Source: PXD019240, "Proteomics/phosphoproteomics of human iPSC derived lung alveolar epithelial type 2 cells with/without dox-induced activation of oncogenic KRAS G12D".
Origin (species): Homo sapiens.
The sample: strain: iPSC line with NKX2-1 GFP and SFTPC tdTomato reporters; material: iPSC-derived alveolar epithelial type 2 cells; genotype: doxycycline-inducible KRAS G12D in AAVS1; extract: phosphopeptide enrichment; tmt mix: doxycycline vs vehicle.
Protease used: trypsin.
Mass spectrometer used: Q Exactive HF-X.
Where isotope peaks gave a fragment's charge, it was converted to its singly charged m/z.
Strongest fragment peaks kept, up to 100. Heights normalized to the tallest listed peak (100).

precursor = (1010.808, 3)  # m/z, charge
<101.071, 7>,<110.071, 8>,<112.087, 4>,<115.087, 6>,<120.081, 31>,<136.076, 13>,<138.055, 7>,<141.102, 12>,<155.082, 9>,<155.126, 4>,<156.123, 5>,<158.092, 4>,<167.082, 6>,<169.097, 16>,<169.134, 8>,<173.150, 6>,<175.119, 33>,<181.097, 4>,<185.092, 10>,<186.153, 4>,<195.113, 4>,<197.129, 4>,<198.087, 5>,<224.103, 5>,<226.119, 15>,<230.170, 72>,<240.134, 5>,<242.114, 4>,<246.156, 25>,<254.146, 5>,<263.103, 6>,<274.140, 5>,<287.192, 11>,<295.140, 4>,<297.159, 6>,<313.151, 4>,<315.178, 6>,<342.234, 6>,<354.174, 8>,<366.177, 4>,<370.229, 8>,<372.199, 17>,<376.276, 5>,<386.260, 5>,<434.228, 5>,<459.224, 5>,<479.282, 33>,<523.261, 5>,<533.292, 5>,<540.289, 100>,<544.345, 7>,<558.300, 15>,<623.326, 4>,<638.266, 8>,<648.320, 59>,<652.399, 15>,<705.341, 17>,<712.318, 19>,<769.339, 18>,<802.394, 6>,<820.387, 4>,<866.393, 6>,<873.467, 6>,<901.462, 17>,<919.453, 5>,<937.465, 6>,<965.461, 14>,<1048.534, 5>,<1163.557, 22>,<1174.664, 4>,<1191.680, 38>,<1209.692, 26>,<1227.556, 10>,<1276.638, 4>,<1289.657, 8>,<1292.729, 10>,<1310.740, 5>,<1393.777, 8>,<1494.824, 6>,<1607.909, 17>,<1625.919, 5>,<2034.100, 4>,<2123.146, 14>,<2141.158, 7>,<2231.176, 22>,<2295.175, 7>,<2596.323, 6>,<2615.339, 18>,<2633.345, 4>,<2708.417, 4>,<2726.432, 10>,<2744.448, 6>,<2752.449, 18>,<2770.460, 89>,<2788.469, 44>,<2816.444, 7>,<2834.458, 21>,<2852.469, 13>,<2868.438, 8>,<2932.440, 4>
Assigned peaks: imm(R-NH3) 112.087; imm(F) 120.081; imm(Y) 136.076; y1-NH3 158.092; y1 175.119; int PAG 226.119; intact tag 230.170; y2 246.156; b1 287.192; int GGTP 313.151; y3-H3PO4 315.178; b2-CH4SO 370.229; y4-H3PO4 372.199; b2 434.228; int PVFD 459.224; b3-CH4SO 533.292; y6-H3PO4 540.289; y6 638.266; b4-CH4SO 648.320; b5-CH4SO 705.341; b4 712.318; b5 769.339; b6-CH4SO 802.394; b6 866.393; b7-CH4SO 901.462; a7 937.465; b7 965.461; b8-CH4SO 1048.534; b9-CH4SO 1163.557; y11-H3PO4 1209.692; b9 1227.556; b10-CH4SO 1276.638; y11-H2O 1289.657; y12-H3PO4 1310.740; b18-H3PO4 2295.175
Sequence: (+229.16)-GM(+15.99)YDGPVFDLTT(+79.97)TPK(+229.16)GGTPAGS(+79.97)AR
Match probability: 0.45
Alternative assignments: (+229.16)-GM(+15.99)YDGPVFDLT(+79.97)TTPK(+229.16)GGTPAGS(+79.97)AR (confidence 0.25); (+229.16)-GM(+15.99)YDGPVFDLTTT(+79.97)PK(+229.16)GGTPAGS(+79.97)AR (confidence 0.15); (+229.16)-GM(+15.99)YDGPVFDLTTTPK(+229.16)GGT(+79.97)PAGS(+79.97)AR (confidence 0.05)
From protein: Dihydropyrimidinase-related protein 3 (DPYSL3, Q14195)
Protein positions: 497-520
Species: Homo sapiens
Neutral mass: 3029.402 Da